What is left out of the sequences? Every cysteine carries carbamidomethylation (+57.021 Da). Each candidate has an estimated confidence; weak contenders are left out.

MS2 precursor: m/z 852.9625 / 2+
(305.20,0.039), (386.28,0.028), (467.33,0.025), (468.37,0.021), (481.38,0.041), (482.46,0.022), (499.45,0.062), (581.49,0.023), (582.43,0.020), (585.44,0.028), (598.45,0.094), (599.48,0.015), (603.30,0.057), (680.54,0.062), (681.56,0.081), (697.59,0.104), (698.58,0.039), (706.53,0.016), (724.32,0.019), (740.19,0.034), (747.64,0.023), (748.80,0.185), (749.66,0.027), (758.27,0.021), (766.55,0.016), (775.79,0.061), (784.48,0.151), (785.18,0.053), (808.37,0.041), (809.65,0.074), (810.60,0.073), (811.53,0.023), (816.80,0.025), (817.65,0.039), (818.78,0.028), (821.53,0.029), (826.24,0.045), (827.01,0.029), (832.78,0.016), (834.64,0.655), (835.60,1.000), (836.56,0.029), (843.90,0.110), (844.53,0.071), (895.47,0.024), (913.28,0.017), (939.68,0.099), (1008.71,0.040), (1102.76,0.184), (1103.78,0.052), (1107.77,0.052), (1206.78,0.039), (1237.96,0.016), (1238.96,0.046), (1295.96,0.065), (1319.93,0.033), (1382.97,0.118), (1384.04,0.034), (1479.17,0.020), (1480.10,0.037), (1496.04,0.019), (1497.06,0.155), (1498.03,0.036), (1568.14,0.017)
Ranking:
1. HANSGK(+8)YEIVVLSNR(+10) (confidence 99%)
Modified residues: a heavy SILAC label on K6 and a heavy SILAC label on R15; Elemental formula: C61[13C]12H119N17[15N]6O23; Theoretical neutral mass: 1703.9074 Da; Matched intensity: 43%; Bond coverage: 12 of 14; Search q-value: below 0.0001; Protein's organism: Staphylococcus aureus; Measured neutral mass: 1703.910 Da; Residues whose order the peaks leave open: S13-R15
Peak labels:
* 305.20 = b3-H2O
* 386.28 = y3
* 467.33 = b5
* 481.38 = y4-H2O
* 499.45 = y4
* 581.49 = y5-NH3
* 585.44 = b6-H2O
* 598.45 = y5
* 599.48 = y5+i
* 603.30 = b6
* 680.54 = y6-NH3
* 697.59 = y6
* 698.58 = y6+i
* 748.80 = y13^2 or b7-H2O
* 766.55 = b7
* 784.48 = y14^2
* 843.90 = p-H2O^2
* 895.47 = b8
* 939.68 = y8
* 1008.71 = b9
* 1102.76 = y9
* 1103.78 = y9+i
* 1107.77 = b10
* 1206.78 = b11
* 1238.96 = y10
* 1295.96 = y11
* 1319.93 = b12
* 1382.97 = y12
* 1384.04 = y12+i
* 1497.06 = y13
* 1498.03 = y13+i

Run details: Origin (species): Staphylococcus aureus subsp. aureus str. Newman. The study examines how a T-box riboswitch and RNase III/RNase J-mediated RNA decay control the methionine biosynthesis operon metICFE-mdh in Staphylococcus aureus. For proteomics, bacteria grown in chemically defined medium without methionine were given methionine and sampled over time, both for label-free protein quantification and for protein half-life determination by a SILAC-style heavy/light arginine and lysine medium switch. The proteins underwent trypsin digestion. MS2 fragmentation method: CID. Fragment tolerance: 0.5 m/z.